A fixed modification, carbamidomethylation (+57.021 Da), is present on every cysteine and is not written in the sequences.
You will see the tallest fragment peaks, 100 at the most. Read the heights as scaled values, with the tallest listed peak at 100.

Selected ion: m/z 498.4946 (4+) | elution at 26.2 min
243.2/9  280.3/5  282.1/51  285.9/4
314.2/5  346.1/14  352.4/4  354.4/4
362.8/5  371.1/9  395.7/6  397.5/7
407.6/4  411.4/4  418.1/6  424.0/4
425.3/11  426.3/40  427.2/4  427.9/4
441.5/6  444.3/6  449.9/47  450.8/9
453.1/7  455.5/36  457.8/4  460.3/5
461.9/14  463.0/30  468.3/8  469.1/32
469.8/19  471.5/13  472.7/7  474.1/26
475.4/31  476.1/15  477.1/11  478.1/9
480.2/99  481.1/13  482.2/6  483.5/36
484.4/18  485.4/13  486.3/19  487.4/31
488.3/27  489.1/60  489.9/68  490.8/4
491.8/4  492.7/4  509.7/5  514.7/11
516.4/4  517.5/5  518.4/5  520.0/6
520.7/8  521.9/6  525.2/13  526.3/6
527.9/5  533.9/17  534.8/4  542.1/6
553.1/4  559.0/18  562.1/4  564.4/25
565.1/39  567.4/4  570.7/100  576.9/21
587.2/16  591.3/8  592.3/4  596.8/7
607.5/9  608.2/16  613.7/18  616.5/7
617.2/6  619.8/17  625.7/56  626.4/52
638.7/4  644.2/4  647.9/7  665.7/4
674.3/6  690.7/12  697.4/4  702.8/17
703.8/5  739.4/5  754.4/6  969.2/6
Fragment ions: 282.1 (y2+); 371.1 (b10+++ or b6++); 469.1 (y13+++); 469.8 (y8++); 514.7 (y14+++); 533.9 (y9++); 587.2 (b4+); 619.8 (y16+++); 625.7 (y11++); 644.2 (b5+); 697.4 (y5+); 702.8 (y13++)
Likeliest peptide: K[Label:13C(6)]EWHGPPSQGPSYHDTR[Label:13C(6)] [high, 99%]
Elemental formula: C75[13C]12H123N27O27
Share of listed intensity explained: 16%
Backbone bonds with an ion: 9 of 16
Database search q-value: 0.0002
Measured neutral mass: 1989.949 Da
Residues whose order the peaks leave open: E2-W3, P7-S8, G10-S12, Y13-D15, T16-R17

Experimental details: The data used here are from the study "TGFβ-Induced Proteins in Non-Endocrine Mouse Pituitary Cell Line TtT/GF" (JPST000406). Origin (species): Mus musculus. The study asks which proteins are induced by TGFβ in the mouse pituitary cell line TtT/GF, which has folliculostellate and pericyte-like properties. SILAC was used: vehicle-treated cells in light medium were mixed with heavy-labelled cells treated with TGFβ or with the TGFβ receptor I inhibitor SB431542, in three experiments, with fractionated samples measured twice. The sample: strain: TtT/GF; material: cultured cells; silac mix: vehicle (light) and TGFβ (heavy); fraction: fraction 16. The peptides result from digestion with trypsin. The measurements were made on LTQ Orbitrap. MS2 resolution: low (0.5 m/z tolerance).